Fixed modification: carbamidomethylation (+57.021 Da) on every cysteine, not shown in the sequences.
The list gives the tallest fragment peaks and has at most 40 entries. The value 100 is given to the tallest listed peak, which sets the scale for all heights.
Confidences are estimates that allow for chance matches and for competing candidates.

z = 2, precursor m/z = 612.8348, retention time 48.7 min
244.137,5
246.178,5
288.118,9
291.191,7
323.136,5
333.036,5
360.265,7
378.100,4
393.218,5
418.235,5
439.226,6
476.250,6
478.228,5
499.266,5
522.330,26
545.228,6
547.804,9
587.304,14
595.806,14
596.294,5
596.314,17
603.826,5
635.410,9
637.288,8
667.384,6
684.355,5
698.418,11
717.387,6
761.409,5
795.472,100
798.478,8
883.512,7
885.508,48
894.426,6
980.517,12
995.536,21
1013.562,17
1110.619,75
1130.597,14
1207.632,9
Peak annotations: y2 at 246.178 | y4 at 522.330 | y5 at 635.410 | y6 at 798.478 | y7 at 885.508 | y8 at 1013.562 | y9 at 1110.619 | b3-17 at 323.136 | precursor-18^2 at 603.826
Top hit: NPQSYLYLVK 99%
Mods: none | Chemical formula: C58H89N13O16 | Calculated monoisotopic mass: 1223.6550 Da | Mass error: +0.0 ppm | Protein: Unconventional myosin-Ic (MYO1C, O00159) | Residues: 260-269 | Stretches of unproven order: Y7-L8, V9-K10

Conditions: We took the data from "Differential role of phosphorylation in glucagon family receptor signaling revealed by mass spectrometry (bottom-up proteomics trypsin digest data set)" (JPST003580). Species: Homo sapiens. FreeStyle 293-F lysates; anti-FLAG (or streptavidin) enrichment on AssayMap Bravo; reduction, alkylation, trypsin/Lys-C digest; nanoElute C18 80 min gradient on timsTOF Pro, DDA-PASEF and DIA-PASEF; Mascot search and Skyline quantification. The sample: strain: FreeStyle 293-F; material: cells; treatment: vehicle (DMSO); time: 10 min. The enzyme used for digestion was trypsin.